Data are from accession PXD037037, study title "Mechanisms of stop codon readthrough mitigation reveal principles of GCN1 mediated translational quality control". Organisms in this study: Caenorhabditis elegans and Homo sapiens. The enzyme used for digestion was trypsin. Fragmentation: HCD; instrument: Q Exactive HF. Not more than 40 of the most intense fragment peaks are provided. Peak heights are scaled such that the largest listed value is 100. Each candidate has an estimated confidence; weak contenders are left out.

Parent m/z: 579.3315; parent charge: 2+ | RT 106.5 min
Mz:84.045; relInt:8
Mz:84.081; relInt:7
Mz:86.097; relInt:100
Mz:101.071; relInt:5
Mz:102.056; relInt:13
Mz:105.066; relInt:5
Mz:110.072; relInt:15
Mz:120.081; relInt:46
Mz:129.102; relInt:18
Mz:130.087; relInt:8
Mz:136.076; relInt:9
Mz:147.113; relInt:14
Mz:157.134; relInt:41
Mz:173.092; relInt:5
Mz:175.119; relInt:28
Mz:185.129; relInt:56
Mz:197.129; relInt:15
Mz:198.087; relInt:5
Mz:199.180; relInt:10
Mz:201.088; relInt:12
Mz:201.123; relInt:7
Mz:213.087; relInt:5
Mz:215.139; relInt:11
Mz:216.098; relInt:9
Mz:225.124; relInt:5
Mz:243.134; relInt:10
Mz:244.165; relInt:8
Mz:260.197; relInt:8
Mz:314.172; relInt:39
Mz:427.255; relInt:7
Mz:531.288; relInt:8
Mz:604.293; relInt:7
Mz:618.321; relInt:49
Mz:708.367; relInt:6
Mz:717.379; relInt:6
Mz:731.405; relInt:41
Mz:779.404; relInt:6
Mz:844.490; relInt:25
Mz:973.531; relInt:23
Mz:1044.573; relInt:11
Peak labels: 175.119 (y1), 531.288 (y4), 618.321 (y5), 731.405 (y6), 844.490 (y7), 973.531 (y8), 1044.573 (y9), 185.129 (b2), 314.172 (b3), 427.255 (b4), 157.134 (a2), 173.092 (internal AE-CO), 201.088 (internal AE), 201.123 (internal IS), 215.139 (internal EL-CO), 225.124 (internal EL-H2O), 243.134 (internal EL), 84.045 (immonium E-H2O), 86.097 (immonium L/I), 102.056 (immonium E)
Rank 1: LAELISNLER - 99%
Precursor mass error: +2.8 ppm
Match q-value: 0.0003
Protein's organism: Caenorhabditis elegans
Precursor neutral mass: 1156.648 Da
Stretches of unproven order: N7-E9